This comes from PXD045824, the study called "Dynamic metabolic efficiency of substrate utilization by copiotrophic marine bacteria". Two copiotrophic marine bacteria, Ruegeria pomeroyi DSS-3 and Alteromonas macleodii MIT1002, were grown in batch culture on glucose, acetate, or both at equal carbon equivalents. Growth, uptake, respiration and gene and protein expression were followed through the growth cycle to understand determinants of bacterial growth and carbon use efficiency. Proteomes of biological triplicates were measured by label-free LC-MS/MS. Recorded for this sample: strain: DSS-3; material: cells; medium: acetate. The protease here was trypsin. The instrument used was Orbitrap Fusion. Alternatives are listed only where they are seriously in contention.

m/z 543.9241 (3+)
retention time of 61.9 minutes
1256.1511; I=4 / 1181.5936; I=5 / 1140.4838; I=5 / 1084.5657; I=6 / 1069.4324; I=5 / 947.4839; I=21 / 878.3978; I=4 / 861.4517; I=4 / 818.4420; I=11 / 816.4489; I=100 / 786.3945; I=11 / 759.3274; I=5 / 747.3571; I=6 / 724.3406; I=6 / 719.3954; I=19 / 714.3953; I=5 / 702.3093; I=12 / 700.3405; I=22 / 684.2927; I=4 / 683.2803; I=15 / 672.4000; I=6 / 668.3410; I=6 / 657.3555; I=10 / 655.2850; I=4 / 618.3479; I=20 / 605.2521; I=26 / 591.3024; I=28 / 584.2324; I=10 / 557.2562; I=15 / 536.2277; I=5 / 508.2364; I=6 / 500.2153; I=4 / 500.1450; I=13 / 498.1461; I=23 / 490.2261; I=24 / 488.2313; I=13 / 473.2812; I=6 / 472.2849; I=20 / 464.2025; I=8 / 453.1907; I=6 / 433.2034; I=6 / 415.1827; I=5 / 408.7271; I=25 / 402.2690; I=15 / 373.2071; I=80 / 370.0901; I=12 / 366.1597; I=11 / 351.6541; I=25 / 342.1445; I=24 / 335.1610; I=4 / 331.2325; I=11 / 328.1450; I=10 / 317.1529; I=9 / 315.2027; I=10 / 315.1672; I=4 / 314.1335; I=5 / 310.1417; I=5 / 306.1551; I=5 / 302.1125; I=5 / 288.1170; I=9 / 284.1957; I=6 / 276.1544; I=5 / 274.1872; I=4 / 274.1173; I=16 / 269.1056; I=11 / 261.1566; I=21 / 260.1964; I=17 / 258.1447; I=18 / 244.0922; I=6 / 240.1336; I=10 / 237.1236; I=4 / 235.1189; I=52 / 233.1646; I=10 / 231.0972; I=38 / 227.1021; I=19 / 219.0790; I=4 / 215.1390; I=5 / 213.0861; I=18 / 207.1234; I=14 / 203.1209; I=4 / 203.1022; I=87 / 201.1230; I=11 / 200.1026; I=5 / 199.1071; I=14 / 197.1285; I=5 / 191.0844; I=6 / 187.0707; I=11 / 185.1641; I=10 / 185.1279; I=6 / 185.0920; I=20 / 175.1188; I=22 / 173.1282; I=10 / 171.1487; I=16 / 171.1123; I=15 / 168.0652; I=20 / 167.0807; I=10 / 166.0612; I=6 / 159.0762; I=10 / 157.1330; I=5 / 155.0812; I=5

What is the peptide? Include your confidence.
1. TEM[+15.9949]APHMPTSEAALK 99%

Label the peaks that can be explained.
260.1964 is y_2; 331.2325 is y_3; 402.2690 is y_4; 618.3479 is y_6; 719.3954 is y_7; 816.4489 is y_8; 408.7271 is y_8²⁺; 947.4839 is y_9; 1181.5936 is y_11; 591.3024 is y_11²⁺; 700.3405 is y_13²⁺; 231.0972 is b_2; 683.2803 is b_6; 342.1445 is b_6²⁺; 668.3410 is y_13-CH4SO²⁺; 213.0861 is b_2-H2O; 314.1335 is b_3-CH4SO; 203.1022 is a_2; 655.2850 is a_6; 288.1170 is internal-SEA; 306.1551 is internal-APH; 366.1597 is internal-PHM; 415.1827 is internal-PTSE; 453.1907 is internal-M[+15.9949]APH; 557.2562 is internal-PTSEAA
Probably mixed in: EKFIEYGGPDGGDGGK [z=3] - 258.1447 is b_2; 261.1566 is y_3; 433.2034 is y_5; 490.2261 is y_6; 605.2521 is y_7; 702.3093 is y_8; 759.3274 is y_9